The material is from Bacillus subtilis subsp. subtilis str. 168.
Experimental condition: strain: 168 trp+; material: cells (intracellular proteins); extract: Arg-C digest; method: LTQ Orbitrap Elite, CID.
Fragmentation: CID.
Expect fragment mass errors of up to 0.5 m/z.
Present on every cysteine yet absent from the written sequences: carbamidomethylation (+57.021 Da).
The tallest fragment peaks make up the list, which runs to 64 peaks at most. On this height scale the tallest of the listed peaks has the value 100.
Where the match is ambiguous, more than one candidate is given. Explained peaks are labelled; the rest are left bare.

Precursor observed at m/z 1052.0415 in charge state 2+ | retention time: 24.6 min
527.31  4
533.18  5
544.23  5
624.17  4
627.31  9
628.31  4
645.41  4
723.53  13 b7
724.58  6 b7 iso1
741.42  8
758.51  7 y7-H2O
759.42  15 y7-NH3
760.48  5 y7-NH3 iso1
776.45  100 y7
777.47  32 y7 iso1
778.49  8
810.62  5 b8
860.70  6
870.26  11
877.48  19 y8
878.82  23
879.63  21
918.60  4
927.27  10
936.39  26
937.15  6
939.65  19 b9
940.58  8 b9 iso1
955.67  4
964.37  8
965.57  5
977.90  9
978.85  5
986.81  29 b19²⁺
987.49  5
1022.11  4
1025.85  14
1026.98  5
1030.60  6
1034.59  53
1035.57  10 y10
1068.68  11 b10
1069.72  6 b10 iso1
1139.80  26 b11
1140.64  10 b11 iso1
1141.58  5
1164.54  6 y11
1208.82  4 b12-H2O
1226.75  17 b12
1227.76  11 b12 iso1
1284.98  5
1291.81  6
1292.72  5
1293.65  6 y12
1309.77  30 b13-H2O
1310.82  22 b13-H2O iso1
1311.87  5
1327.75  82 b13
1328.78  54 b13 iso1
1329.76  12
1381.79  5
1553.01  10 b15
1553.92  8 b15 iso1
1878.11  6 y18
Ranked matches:
#1 KPKAAQVSEEASTPQGFNTL (99%)
Modifications: none
Chemical formula: C91H147N25O32
Monoisotopic mass: 2102.0644 Da
Mass error: +1.9 ppm
Share of listed intensity explained: 64%
Backbone bonds with an ion: 10 of 19
Protein: General stress protein 13 (yugI, P80870)
Position in protein: 92-111
Protein's organism: Bacillus subtilis
Precursor neutral mass: 2102.068 Da
Termini: one end was not made by the enzyme
Order not fixed by the main ion series: K1-P2, K3-V7, P14-Q15, G16-T19